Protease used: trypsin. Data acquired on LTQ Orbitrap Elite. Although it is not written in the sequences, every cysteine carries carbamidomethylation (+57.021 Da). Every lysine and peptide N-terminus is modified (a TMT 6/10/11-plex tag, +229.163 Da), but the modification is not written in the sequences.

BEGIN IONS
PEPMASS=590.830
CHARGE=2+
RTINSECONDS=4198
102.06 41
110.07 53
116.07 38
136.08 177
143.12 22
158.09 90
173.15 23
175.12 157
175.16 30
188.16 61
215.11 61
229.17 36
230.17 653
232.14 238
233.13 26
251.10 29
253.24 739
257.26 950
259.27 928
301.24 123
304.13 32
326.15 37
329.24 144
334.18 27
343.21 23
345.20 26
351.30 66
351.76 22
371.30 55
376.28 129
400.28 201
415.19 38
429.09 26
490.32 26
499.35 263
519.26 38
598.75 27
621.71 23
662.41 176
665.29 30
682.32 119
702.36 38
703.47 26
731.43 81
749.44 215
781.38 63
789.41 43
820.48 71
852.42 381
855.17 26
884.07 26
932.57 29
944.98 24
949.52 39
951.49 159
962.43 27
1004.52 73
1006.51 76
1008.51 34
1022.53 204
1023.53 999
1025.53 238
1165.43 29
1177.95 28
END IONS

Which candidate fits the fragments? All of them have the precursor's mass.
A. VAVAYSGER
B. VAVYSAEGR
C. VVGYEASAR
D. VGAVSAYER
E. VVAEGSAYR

B
Matched b and y ions per candidate: 8 for A, 13 for B, 3 for C, 3 for D and 5 for E.

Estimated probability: 99%
Marked peaks:
102.06 → immonium E
136.08 → immonium Y
158.09 → y1-NH3
175.12 → y1
215.11 → y2-NH3
230.17 → tag ion
232.14 → y2
301.24 → a1
329.24 → b1
334.18 → AVY internal
400.28 → b2
415.19 → y4-NH3
499.35 → b3
519.26 → y5
662.41 → b4
665.29 → y6-NH3
682.32 → y6
731.43 → b5-H2O
749.44 → b5
781.38 → y7
820.48 → b6
852.42 → y8
949.52 → b7